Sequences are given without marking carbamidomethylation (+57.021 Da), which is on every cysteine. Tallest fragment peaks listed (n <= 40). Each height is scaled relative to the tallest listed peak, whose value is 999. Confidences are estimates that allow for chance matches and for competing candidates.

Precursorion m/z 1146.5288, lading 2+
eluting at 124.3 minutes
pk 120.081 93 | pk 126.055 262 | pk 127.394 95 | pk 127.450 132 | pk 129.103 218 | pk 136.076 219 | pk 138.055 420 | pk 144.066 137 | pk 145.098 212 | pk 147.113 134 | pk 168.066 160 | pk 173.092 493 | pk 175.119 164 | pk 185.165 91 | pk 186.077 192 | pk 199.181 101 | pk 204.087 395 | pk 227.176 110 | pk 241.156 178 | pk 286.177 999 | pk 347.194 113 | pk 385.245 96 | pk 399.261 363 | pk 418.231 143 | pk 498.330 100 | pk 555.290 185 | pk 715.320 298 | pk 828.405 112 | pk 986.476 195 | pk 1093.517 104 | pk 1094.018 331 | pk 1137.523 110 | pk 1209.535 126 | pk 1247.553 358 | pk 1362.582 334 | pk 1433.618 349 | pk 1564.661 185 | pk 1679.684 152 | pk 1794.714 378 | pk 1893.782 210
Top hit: TAILVDDMADTCGTICHAAEK
Match probability: 99%
Calculated mass: 2291.0232 Da | Error: +8.7 ppm | Protein's organism: Bombyx mori | Neutral mass: 2291.043 Da | Residues whose order the peaks leave open: T1-A2, T11-C12, G13-T14, A19-E20
Fragment matches:
pk 120.081 93 <unknown> | pk 126.055 262 <unknown> | pk 127.394 95 <unknown> | pk 127.450 132 <unknown> | pk 129.103 218 <y1-H2O+> | pk 136.076 219 <unknown> | pk 138.055 420 <unknown> | pk 144.066 137 <unknown> | pk 145.098 212 <a2+> | pk 147.113 134 <y1+> | pk 168.066 160 <unknown> | pk 173.092 493 <b2+> | pk 175.119 164 <unknown> | pk 185.165 91 <unknown> | pk 186.077 192 <unknown> | pk 199.181 101 <internal IL-CO> | pk 204.087 395 <unknown> | pk 227.176 110 <internal IL> | pk 241.156 178 <unknown> | pk 286.177 999 <b3+> | pk 347.194 113 <y3+> | pk 385.245 96 <unknown> | pk 399.261 363 <b4+> | pk 418.231 143 <y4+> | pk 498.330 100 <b5+> | pk 555.290 185 <y5+> | pk 715.320 298 <y6+> | pk 828.405 112 <y7+> | pk 986.476 195 <y9+> | pk 1093.517 104 <unknown> | pk 1094.018 331 <unknown> | pk 1137.523 110 <parent-H2O++> | pk 1209.535 126 <unknown> | pk 1247.553 358 <y11+> | pk 1362.582 334 <y12+> | pk 1433.618 349 <y13+> | pk 1564.661 185 <y14+> | pk 1679.684 152 <y15+> | pk 1794.714 378 <y16+> | pk 1893.782 210 <y17+>

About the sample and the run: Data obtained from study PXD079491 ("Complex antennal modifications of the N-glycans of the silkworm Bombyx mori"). Taxonomy: Bombyx mori. Peptides were generated by digestion with trypsin. Acquisition details: instrument Q Exactive HF, fragmentation HCD.